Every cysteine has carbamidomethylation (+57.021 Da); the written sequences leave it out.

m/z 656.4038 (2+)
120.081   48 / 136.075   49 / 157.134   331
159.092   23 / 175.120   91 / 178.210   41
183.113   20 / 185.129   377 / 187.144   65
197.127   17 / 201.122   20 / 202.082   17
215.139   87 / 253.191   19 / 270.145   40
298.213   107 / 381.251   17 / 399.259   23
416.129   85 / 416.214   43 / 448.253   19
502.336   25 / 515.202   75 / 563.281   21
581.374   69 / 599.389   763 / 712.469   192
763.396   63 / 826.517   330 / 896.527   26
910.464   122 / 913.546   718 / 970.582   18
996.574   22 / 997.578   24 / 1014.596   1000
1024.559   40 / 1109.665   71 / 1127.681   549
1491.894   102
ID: AILTSNLPTLIR
P(correct): 99%
PTMs: none | Precursor mass error: +0.7 ppm | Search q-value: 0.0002
Explained peaks: 157.134 -> a2, 175.120 -> y1, 185.129 -> b2, 187.144 -> internal-LT-28, 197.127 -> internal-LT-18, 202.082 -> internal-SN, 215.139 -> internal-LT, 298.213 -> b3, 381.251 -> b4-18, 399.259 -> b4, 416.214 -> internal-LTSN, 502.336 -> y4, 581.374 -> y5-18, 599.389 -> y5, 712.469 -> y6, 826.517 -> y7, 896.527 -> y8-17, 913.546 -> y8, 997.578 -> y9-17, 1014.596 -> y9, 1109.665 -> y10-18, 1127.681 -> y10

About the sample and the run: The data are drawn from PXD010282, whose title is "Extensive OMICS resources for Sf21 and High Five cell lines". Species in the dataset: Spodoptera frugiperda and Trichoplusia ni. Digest: trypsin. Fragment m/z values are singly charged equivalents where a charge could be assigned, and as recorded otherwise.